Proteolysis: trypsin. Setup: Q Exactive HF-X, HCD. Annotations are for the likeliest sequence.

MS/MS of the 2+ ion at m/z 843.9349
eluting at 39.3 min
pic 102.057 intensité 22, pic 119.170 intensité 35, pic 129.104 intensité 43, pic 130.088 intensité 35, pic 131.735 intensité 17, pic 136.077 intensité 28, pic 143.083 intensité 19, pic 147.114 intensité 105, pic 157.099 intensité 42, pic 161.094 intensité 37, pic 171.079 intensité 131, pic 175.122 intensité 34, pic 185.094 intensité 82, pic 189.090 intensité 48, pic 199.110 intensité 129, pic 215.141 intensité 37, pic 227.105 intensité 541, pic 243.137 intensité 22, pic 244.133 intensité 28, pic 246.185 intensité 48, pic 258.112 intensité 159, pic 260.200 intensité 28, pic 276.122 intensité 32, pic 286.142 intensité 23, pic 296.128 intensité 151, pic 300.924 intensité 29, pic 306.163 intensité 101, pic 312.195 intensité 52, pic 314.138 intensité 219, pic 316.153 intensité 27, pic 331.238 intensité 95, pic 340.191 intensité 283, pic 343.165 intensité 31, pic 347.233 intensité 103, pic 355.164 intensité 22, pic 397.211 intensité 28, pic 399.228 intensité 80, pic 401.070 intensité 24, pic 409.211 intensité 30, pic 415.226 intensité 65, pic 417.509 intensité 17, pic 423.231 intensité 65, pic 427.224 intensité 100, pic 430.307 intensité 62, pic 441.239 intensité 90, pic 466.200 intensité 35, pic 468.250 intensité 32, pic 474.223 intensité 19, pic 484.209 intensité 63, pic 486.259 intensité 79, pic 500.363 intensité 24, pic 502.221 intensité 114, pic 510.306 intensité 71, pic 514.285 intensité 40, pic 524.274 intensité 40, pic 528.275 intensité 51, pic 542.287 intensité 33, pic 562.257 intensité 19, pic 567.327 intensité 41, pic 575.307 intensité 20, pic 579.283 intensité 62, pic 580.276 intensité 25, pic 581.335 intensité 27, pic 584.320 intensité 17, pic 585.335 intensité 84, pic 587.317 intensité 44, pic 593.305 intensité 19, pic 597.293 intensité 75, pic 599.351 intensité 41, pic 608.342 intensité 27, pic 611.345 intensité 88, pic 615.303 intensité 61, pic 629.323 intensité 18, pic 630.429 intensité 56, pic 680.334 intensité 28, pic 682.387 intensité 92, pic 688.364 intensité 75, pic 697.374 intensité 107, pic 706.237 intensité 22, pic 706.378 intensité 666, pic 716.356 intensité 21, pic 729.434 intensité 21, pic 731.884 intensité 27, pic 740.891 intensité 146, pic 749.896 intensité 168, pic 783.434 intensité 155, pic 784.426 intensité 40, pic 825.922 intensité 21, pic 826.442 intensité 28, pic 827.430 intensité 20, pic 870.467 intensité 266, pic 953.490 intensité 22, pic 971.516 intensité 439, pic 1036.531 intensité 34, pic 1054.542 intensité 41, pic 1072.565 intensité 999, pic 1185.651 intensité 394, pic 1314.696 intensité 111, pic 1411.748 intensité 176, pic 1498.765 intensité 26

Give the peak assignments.
imm E 102.06, y1-18 129.10, y1-17 130.09, imm Y 136.08, y1 147.11, int(SP-28) 157.10, a2 161.09, b2-18 171.08, int(SP) 185.09, b2 189.09, int(PE-28) 199.11, int(IT) 215.14, int(PE) 227.11, int(EI) 243.14, y2 246.19, b3-18 258.11, b3 276.12, int(SPE-18) 296.13, int(SPE) 314.14, int(PEI) 340.19, y3 347.23, b4-18 355.16, y8-17(2+) 427.22, int(PEIT) 441.24, a5 474.22, b5-18 484.21, y9(2+) 486.26, b5 502.22, y10-17(2+) 528.28, int(PEITT) 542.29, y11-18(2+) 584.32, b6-18 597.29, y5 611.35, b6 615.30, int(PEITTS) 629.32, y6 682.39, a7 688.36, y13-18(2+) 697.37, y13(2+) 706.38, b7 716.36, y14-18(2+) 740.89, y14(2+) 749.90, y7 783.43, y8 870.47, y9 971.52, y10 1072.57, y11 1185.65, y12 1314.70, y13 1411.75

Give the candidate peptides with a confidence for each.
  TSSPEITTSTATYTVK - 99%

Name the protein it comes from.
Peptidoglycan hydrolase (KIJ12_07415, A0A9Q3SXU7, Leuconostoc gasicomitatum), residues 147 to 162; the same sequence is also encoded elsewhere (other genes: 1).

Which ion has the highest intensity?
The peak at m/z 1072.565 is y10: the last 10 residues (TTSTATYTVK), charge 1+.

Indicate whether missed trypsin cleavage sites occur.
None present.

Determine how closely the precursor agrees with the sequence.
Expected m/z 843.9253; deviation +11.4 ppm.